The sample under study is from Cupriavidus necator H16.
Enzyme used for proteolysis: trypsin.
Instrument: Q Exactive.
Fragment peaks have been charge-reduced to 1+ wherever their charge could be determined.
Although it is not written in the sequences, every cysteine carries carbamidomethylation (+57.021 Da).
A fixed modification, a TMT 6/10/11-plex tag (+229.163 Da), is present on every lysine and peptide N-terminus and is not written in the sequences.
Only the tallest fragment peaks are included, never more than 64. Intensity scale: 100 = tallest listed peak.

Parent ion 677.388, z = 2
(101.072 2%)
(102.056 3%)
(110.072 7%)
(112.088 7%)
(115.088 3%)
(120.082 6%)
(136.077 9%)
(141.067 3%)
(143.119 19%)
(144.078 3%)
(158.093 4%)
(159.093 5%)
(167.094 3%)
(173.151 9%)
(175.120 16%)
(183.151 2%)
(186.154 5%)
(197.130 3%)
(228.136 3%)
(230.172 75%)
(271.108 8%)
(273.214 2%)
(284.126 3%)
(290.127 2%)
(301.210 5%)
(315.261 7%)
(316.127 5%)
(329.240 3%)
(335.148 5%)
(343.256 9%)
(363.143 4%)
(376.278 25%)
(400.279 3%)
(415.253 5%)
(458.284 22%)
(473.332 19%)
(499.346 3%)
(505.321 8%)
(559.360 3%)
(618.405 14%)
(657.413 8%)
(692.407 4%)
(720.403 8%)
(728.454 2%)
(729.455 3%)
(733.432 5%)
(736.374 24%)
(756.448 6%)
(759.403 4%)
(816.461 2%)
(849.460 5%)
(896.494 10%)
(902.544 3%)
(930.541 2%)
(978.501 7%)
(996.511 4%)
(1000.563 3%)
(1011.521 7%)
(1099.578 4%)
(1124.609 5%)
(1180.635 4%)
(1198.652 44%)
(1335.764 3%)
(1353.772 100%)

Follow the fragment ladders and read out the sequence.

Precursor at m/z 677.388 and 2+, hence neutral mass 1352.761 Da.

y series read C-terminus first; origin at water plus a proton (19.018):
y1 376.278: +357.260 = K(+229.16)
y2 505.321: +129.043 = E
y3 618.405: +113.084 = L/I
y4 733.432: +115.027 = D
y5 896.494: +163.062 = Y
y6 1011.521: +115.027 = D
From: last y ion; to: whole peptide (MH+); difference: 342.25 = L/I with the terminal +229.16

b ladder (N-terminus first), start = proton (1.007):
b1 343.256: +342.249 = L/I with the terminal +229.16
b2 458.284: +115.028 = D
b4 736.374: +278.090 = maybe D + Y, or F + M, or M + M(+15.99); order not shown
b5 849.460: +113.086 = L/I
b6 978.501: +129.041 = E
Interval from the last b ion to the full peptide (MH+ less H2O): 357.26 = K(+229.16)

So the match is LDYDIEK, and its mass works out to 1352.759 Da. The mass differences alone cannot distinguish L from I.

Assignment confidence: 99%
Peak annotations:
- prec, 1353.77
- cleaved tag, 230.17
- y(1), 376.28
- b(4), 736.37
- b(2), 458.28
- y(3), 618.41
- y(5), 896.49
- imm(Y), 136.08
- b(1), 343.26
- y(2), 505.32
- y(6), 1011.52
- a(1), 315.26
- b(6), 978.50
- y(4), 733.43
- b(5), 849.46
- imm(E), 102.06